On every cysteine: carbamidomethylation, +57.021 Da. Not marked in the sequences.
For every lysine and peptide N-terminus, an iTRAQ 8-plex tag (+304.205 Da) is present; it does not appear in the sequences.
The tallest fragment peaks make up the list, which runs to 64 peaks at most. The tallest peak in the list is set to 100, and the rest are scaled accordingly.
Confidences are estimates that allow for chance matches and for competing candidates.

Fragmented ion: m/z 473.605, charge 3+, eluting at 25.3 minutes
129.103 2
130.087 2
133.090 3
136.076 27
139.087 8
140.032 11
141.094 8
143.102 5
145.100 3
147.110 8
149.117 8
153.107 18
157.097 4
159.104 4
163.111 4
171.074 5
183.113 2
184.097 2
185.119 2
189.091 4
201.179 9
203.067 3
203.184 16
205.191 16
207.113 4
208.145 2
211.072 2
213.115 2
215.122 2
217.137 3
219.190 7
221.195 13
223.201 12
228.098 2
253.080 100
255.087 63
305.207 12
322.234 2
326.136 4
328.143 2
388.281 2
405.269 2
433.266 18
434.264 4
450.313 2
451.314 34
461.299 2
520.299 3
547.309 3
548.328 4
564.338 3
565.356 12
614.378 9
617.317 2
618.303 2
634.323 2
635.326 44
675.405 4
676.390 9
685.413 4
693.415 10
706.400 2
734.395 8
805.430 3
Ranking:
1) QSDVAYK: 0.99
Modified residues: only the fixed ones | Chemical formula: C49[13C]14H103N15[15N]2O19 | Matched intensity: 27% | Bond coverage: 6 of 6 | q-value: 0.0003 | Precursor neutral mass: 1417.793 Da
What each peak is:
  451.314 y1
  614.378 y2
  685.413 y3
  433.266 b1
  520.299 b2
  635.326 b3
  734.395 b4
  805.430 b5
  617.317 b3-H2O
  618.303 b3-NH3
  405.269 a1
  706.400 a4
  136.076 imm. Y

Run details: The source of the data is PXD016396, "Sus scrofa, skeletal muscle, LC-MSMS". Organism of origin: Sus scrofa domesticus. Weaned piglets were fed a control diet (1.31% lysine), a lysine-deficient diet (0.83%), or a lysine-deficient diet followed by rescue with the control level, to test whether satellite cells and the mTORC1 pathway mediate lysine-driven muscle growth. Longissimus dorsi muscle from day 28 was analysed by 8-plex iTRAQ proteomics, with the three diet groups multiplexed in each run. Proteolysis was carried out with trypsin. The instrument in this experiment was Orbitrap Fusion; ions were fragmented by HCD.